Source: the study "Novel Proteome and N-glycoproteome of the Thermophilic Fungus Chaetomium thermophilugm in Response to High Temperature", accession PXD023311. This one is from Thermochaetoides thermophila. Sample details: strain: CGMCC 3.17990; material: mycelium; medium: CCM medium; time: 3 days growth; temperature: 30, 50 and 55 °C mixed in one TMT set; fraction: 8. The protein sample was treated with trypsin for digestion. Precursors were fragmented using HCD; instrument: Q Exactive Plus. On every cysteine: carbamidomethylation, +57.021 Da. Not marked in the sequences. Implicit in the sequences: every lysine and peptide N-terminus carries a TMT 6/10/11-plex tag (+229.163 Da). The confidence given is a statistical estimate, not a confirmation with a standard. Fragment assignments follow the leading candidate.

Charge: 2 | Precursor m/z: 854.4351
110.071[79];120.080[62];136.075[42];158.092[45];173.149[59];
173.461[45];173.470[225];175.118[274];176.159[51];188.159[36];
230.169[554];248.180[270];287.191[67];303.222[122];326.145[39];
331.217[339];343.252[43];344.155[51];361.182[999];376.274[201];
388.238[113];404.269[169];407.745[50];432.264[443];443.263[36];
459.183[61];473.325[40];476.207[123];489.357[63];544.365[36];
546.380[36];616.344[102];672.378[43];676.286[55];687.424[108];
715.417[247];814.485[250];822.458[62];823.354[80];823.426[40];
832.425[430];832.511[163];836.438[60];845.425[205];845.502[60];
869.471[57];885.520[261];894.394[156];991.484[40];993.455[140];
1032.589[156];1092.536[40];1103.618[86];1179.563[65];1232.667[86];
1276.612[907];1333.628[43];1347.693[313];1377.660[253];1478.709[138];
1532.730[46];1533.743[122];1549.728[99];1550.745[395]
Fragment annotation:
* 120.080 = immonium F
* 158.092 = y1-NH3
* 175.118 = y1
* 230.169 = tag ion
* 303.222 = a1
* 331.217 = b1
* 344.155 = y3-NH3
* 361.182 = y3
* 404.269 = a2
* 432.264 = b2
* 459.183 = y4-NH3
* 476.207 = y4
* 616.344 = b4
* 676.286 = y6
* 687.424 = a5
* 715.417 = b5
* 814.485 = b6
* 823.354 = y7
* 845.425 = precursor-H2O++
* 885.520 = b7
* 894.394 = y8
* 993.455 = y9
* 1032.589 = b8
* 1092.536 = y10
* 1103.618 = b9
* 1179.563 = y11
* 1232.667 = b10
* 1276.612 = y12
* 1347.693 = b11
* 1377.660 = y13
Rank 1: TTPSVVAFAEDGER
Certainty: 0.99
Formula: C71[13C]4H119N18[15N]O26
Theoretical neutral mass: 1706.8678 Da
Error: -7.1 ppm
Explained intensity: 67%
Bond coverage: 12 of 13